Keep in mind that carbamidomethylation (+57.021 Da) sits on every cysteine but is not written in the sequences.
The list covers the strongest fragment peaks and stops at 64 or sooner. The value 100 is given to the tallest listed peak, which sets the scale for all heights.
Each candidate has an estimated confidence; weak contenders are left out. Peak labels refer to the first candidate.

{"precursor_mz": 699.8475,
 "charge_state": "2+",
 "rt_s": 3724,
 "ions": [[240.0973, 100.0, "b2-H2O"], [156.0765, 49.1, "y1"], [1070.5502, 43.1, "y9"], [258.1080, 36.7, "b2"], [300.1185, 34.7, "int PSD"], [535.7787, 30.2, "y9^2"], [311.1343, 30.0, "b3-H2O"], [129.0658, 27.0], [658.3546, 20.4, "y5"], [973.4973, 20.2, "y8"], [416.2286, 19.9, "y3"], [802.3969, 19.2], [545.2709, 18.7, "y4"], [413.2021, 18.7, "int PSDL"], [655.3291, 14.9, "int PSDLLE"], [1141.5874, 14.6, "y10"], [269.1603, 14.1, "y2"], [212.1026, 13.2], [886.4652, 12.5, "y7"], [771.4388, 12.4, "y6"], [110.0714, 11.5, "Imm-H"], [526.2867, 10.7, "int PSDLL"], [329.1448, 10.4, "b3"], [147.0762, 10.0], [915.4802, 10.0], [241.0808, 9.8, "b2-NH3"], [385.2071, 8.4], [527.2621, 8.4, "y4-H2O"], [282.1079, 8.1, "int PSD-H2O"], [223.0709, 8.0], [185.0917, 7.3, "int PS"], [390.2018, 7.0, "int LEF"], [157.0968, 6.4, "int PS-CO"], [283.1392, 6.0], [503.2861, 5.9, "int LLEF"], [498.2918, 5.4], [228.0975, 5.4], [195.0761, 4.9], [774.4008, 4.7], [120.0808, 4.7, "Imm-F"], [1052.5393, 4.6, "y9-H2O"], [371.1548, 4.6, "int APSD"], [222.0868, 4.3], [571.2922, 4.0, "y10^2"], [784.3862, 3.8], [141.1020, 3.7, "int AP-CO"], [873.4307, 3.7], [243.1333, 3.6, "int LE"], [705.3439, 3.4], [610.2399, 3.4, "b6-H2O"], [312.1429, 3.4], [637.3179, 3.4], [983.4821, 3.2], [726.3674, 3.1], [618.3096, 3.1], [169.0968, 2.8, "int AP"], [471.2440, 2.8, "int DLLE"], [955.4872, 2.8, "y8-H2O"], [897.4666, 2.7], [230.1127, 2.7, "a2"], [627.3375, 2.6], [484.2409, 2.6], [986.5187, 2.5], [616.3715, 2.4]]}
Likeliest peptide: EQAPSDLLEFLH [secure, 99%]
Mass error: -1.6 ppm | Matched intensity: 79% | Backbone bonds with an ion: 10 of 11 | Source protein: Chondroitin sulfate N-acetylgalactosaminyltransferase 2 (CSGALNACT2, Q8N6G5) | Residues: 114-125 | Neutral mass: 1397.680 Da

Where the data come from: Sample source (organism): Homo sapiens. Fragmentation = HCD.